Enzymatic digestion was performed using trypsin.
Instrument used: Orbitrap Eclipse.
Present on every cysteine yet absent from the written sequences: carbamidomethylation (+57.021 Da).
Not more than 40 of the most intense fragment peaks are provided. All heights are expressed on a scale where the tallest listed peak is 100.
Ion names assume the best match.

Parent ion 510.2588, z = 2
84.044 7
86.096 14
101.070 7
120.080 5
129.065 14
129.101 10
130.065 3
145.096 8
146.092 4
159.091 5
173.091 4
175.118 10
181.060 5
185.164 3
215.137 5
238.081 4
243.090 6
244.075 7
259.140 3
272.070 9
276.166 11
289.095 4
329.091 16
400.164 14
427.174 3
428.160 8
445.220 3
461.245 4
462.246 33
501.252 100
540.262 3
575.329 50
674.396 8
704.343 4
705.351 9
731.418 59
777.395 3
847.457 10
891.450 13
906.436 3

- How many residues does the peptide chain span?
  8 amino acid residues.

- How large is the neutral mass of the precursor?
  The calculation (m/z − 1.00728) × 2 returns 1018.503 Da.

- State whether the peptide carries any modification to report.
  None to report.

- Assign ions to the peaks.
  imm. Q-NH3	84.044
imm. L/I	86.096
a1+	101.070
imm. W	159.091
y1+	175.118
y2-NH3+	259.140
b2-NH3+	272.070
y2+	276.166
b2+	289.095
b3-NH3+	329.091
b4-H2O+	427.174
b4-NH3+	428.160
y3-NH3+	445.220
y3+	462.246
precursor-H2O++	501.252
b5-H2O+	540.262
y4+	575.329
y5+	674.396
y6+	731.418
y7+	891.450

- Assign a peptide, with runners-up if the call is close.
    QCGVLWTR - 0.99

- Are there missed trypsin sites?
  No missed sites.

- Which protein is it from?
  Transmembrane protein (TGME49_305270, S8GG18), residues 477 to 484.

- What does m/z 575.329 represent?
  What appears at m/z 575.329 is y4+, namely the last 4 residues (LWTR), charge 1+.

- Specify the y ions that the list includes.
  y1, y2, y3, y4, y5, y6 and y7.